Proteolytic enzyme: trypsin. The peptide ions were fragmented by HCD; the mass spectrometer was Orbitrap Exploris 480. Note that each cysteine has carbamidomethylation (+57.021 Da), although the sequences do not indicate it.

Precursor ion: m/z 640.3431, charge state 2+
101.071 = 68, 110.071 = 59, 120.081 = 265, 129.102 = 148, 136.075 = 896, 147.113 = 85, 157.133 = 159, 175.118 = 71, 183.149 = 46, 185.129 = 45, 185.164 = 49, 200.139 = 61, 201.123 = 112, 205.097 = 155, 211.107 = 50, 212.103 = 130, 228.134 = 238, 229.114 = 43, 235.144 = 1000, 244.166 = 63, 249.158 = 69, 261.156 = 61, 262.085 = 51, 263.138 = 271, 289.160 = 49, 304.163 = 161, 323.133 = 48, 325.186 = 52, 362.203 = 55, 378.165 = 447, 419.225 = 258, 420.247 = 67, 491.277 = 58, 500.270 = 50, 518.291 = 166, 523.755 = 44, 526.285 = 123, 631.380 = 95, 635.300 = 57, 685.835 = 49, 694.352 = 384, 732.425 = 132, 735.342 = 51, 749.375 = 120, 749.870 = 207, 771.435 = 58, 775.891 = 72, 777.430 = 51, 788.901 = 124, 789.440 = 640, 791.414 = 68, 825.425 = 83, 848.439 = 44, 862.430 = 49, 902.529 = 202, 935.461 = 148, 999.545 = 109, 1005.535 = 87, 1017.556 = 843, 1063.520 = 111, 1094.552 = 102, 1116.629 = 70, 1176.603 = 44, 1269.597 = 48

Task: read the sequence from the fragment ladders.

The uncharged mass of the precursor at m/z 640.3431 (2+) is 1278.672 Da.

In the y series, reading runs from the C-terminus and begins at water plus a proton (19.018):
y1 147.113: +128.095 = K
y? 261.156: +114.043 = possibly N, or G + G
y? 362.203: +101.047 = T
y? 419.225: +57.022 = G
y? 518.291: +99.066 = V
y? 631.380: +113.089 = L/I
y? 732.425: +101.045 = T
y? 789.440: +57.015 = G
y? 902.529: +113.089 = L/I
y? 1017.556: +115.027 = D
y? 1116.629: +99.073 = V
Last y -> MH+ (whole peptide): 163.05 = Y

The b series goes from the N-terminus, and its starting value is a proton (1.007):
b2 263.138: +262.131 = a gap that could be V + Y
b3 378.165: +115.027 = D

What the steps support is YVDLGTLVGT[114.043]K; they leave the rest open. Any L could be I.

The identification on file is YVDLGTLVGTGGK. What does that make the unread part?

GG weighs 114.043, for the gap of 114.043.
The whole peptide comes to 1278.682 Da, against 1278.672 measured.

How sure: 0.90
Peak assignments: 129.10 [y1-H2O], 136.08 [immonium Y], 147.11 [y1], 235.14 [a2], 261.16 [y3], 263.14 [b2], 362.20 [y4], 378.17 [b3], 419.23 [y5], 518.29 [y6], 631.38 [y7], 732.43 [y8], 771.44 [y9-H2O], 789.44 [y9], 902.53 [y10], 999.55 [y11-H2O], 1017.56 [y11], 1116.63 [y12]
Likely also present: FGVVQPNIQSLEDKMGR [z=3] - 175.12 [y1], 205.10 [b2], 304.16 [b3], 491.28 [y4], 735.34 [y6], 935.46 [y8], 1063.52 [y9], 1176.60 [y10]